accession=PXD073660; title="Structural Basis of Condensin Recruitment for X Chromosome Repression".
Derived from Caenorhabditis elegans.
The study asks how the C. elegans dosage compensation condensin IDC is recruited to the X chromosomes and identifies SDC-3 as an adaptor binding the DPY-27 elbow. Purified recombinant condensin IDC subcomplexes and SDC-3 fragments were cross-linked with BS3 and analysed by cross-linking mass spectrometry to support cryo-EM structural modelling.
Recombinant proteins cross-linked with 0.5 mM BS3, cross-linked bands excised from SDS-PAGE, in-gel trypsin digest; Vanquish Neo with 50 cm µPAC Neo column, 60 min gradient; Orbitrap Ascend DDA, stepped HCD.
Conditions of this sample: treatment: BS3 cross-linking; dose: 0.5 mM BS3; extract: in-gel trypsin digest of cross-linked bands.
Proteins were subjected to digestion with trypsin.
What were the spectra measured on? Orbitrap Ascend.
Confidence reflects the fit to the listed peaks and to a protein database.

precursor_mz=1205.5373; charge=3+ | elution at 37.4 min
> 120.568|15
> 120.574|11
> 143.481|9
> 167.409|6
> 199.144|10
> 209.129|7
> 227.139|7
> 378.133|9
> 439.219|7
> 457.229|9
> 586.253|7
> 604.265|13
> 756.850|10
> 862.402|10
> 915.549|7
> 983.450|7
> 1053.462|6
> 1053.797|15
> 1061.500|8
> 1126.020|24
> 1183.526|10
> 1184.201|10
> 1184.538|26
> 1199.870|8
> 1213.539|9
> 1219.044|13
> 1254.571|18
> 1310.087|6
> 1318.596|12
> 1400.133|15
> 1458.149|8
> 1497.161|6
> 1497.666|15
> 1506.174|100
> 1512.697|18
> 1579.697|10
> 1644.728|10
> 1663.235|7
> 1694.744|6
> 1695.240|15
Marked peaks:
y8	862.402
y11	1213.539
y14	1512.697
y14++	756.850
y18++	983.450
y19++	1061.500
y20++	1126.020
y21++	1183.526
y22++	1219.044
y23++	1254.571
y24++	1318.596
y25++	1400.133
y27++	1506.174
y28++	1579.697
y30++	1694.744
b2	227.139
b4	457.229
b5	604.265
y24-NH3++	1310.087
y27-H2O++	1497.161
y27-NH3++	1497.666
b2-H2O	209.129
b4-H2O	439.219
b5-H2O	586.253
a2	199.144
prec-CH4SO+++	1184.201
prec-NH3+++	1199.870
int. TEM(+15.99)	378.133
prec-CH4SO+++ 13C	1184.538
y30++ 13C	1695.240
Possible identities:
  (+42.01)-ALTEM(+15.99)PDYQAADERPNNQPTTSTYGTANTENR (confidence 35%)
  none of these (confidence 65%)
Neutral mass: 3613.590 Da